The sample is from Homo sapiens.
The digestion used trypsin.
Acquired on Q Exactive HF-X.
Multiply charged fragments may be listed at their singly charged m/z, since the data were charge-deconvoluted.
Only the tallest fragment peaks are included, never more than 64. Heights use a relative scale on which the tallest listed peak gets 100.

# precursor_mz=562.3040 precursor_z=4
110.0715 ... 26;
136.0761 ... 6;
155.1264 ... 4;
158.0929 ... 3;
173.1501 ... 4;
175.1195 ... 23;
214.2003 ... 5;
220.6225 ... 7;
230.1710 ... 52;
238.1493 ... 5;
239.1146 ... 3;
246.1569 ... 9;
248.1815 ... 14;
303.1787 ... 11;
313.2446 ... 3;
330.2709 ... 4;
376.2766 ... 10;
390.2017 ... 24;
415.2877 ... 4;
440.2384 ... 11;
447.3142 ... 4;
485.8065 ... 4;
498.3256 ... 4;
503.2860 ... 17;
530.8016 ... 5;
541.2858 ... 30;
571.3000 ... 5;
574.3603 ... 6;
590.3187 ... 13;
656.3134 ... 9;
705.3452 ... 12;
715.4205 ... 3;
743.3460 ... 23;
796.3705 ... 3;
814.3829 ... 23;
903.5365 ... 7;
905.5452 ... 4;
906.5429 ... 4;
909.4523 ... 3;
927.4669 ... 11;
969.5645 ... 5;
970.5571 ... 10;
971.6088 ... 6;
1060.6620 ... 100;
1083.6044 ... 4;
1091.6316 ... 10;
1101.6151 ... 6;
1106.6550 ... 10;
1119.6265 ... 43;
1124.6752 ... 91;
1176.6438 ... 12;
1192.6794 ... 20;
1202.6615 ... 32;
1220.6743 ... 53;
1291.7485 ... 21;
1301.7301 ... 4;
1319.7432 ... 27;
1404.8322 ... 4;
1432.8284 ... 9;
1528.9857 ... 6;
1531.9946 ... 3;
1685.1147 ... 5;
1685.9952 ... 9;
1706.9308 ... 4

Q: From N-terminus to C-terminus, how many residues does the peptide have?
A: Number of residues: 16.

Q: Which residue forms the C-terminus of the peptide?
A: R, that is, arginine.

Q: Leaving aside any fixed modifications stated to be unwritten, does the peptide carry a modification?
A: Yes, it has a TMT 6/10/11-plex tag on the N-terminus, carbamidomethylation on C1 and a TMT 6/10/11-plex tag on K6.

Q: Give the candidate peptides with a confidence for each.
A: [+229.1629]-C[+57.0215]LSDGK[+229.1629]TVLASDTHQR (very high)

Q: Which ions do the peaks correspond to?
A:
imm. H: 110.07
y_1-NH3: 158.09
y_1: 175.12
y_3^2: 220.62
tag ion: 230.17
TH internal: 239.11
y_2: 303.18
b_1: 390.20
GK[+229.1629] internal: 415.29
y_3: 440.24
b_2: 503.29
y_4: 541.29
b_3: 590.32
y_5: 656.31
b_4: 705.35
y_6: 743.35
y_7-H2O: 796.37
y_7: 814.38
y_8-H2O: 909.45
y_8: 927.47
a_6: 1091.63
b_6-H2O: 1101.62
b_6: 1119.63
a_7: 1192.68
b_7-H2O: 1202.66
b_7: 1220.67
a_8: 1291.75
b_8-H2O: 1301.73
b_8: 1319.74
a_9: 1404.83
b_9: 1432.83

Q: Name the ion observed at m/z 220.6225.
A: The peak at m/z 220.6225 is the ion y_3^2, which here means the last 3 residues (HQR), charge 2+.

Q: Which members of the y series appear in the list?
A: y1, y2, y3, y4, y5, y6, y7 and y8.

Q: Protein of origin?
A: WD repeat-containing protein 26 (WDR26, Q9H7D7), residues 493 to 508.

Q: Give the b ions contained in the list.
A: b1, b2, b3, b4, b6, b7, b8 and b9.